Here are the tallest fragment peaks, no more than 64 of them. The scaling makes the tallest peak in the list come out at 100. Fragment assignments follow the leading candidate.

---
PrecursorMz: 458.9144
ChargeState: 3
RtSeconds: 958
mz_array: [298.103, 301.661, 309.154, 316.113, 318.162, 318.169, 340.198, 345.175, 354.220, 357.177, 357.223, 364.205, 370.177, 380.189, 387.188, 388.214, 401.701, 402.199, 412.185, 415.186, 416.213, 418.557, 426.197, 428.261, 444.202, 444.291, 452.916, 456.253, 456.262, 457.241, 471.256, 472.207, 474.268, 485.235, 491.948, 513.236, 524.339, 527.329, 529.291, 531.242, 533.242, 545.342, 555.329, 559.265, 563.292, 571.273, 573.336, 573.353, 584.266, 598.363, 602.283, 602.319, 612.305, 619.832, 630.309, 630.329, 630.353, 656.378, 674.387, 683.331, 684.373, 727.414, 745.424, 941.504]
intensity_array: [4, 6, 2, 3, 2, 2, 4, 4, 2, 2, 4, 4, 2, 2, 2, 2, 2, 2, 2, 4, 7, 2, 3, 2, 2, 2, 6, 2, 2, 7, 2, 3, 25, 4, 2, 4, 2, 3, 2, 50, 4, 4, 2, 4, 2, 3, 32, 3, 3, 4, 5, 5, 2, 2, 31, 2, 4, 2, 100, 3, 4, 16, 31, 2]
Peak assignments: int EAD-H2O (298.103); int EAD (316.113); y3 (318.169); b3 (345.175); int ADVA (357.177); int TVR (357.223); y7-H2O²⁺ (364.205); int DVAT (387.188); b8²⁺ (401.701); int EADV (415.186); b4 (416.213); int ATVR (428.261); precursor-H2O³⁺ (452.916); y4-H2O (456.253); y4-NH3 (457.241); y9-H2O²⁺ (471.256); y4 (474.268); b5-H2O (513.236); b10²⁺ (529.291); b5 (531.242); y5-H2O (555.329); y5 (573.336); a6 (602.319); b6-H2O (612.305); b6 (630.309); y6-H2O (656.378); y6 (674.387); b7-H2O (683.331); y7-H2O (727.414); y7 (745.424); y9-H2O (941.504)
Likeliest peptide: SKEADVATVRLGE (prob. 99%)
Modifications: none | Formula: C57H99N17O22 | Theoretical neutral mass: 1373.7151 Da | Intensity explained: 79% | Bond coverage: 8 of 12 | Protein's organism: Mus musculus | Observed mass: 1373.721 Da

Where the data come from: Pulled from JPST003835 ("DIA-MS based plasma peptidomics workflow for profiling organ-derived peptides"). The sample analysed here came from Mus musculus. Sample conditions: material: hippocampus; extract: endogenous peptide extract. Sample preparation did not include digestion with a protease. Tandem mass spectra were obtained on timsTOF HT.